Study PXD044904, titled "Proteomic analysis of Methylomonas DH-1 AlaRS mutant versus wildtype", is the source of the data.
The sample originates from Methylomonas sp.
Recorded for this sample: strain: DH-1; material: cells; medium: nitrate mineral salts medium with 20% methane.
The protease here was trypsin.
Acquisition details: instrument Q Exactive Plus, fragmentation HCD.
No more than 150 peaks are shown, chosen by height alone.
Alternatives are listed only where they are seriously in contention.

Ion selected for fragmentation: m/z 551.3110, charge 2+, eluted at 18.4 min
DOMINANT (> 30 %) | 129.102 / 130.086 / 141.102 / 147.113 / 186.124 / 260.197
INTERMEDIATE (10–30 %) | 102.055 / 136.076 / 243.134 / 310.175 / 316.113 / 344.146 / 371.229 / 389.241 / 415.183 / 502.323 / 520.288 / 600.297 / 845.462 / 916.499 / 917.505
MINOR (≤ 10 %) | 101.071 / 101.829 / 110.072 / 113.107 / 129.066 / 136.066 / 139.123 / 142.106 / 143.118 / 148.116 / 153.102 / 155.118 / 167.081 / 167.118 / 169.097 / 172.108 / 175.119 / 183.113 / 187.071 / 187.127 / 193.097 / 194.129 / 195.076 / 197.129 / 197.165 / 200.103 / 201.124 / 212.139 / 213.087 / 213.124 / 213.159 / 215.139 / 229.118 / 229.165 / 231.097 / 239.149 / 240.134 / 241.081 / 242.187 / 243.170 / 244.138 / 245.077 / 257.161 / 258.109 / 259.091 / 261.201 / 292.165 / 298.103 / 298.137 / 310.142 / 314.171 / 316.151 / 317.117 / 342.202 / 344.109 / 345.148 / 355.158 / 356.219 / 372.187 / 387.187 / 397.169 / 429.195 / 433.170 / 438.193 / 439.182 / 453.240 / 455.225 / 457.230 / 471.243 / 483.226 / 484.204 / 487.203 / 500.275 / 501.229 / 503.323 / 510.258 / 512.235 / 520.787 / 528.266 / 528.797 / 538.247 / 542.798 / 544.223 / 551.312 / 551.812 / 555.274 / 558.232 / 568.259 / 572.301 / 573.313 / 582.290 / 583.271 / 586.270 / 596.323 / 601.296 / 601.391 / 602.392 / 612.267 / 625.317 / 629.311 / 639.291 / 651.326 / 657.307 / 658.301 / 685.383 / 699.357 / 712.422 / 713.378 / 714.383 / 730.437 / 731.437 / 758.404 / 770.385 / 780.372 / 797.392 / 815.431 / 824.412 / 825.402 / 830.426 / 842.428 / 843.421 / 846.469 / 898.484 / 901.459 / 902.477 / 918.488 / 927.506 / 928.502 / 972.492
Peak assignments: 147.113 y1; 260.197 y2; 389.241 y3; 502.323 y4; 601.391 y5; 730.437 y6; 845.462 y7; 916.499 y8; 186.124 b1; 257.161 b2; 372.187 b3; 501.229 b4; 600.297 b5; 713.378 b6; 842.428 b7; 129.102 y1-H2O; 130.086 y1-NH3; 242.187 y2-H2O; 243.170 y2-NH3; 371.229 y3-H2O; 712.422 y6-H2O; 898.484 y8-H2O; 239.149 b2-H2O; 240.134 b2-NH3; 355.158 b3-NH3; 483.226 b4-H2O; 484.204 b4-NH3; 582.290 b5-H2O; 583.271 b5-NH3; 824.412 b7-H2O; 825.402 b7-NH3; 229.165 a2; 572.301 a5; 685.383 a6; 542.798 p-NH3^2+; 551.312 p^2+; 298.103 ADE-H2O internal; 316.113 ADE internal; 342.202 EVL internal; 344.146 DEV internal; 356.219 LEL internal; 415.183 ADEV internal; 457.230 DEVL internal; 471.243 EVLE internal; 102.055 immonium E; 148.116 y1 iso1; 187.127 b1 iso1; 261.201 y2 iso1; 317.117 ADE internal iso1; 345.148 DEV internal iso1; 503.323 y4 iso1; 551.812 p^2+ iso1; 601.296 b5 iso1; 602.392 y5 iso1; 714.383 b6 iso1; 731.437 y6 iso1; 846.469 y7 iso1; 917.505 y8 iso1
Leading candidate: [Carbamidomethyl]-KADEVLELK
Confidence: 85%
Next best: something unlisted 15%
Chemical formula: C48H84N12O17
Theoretical neutral mass: 1100.6077 Da
Mass error: -0.3 ppm
Matched intensity: 55%
Cleavages seen: 8 of 8
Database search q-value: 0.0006
Precursor neutral mass: 1100.607 Da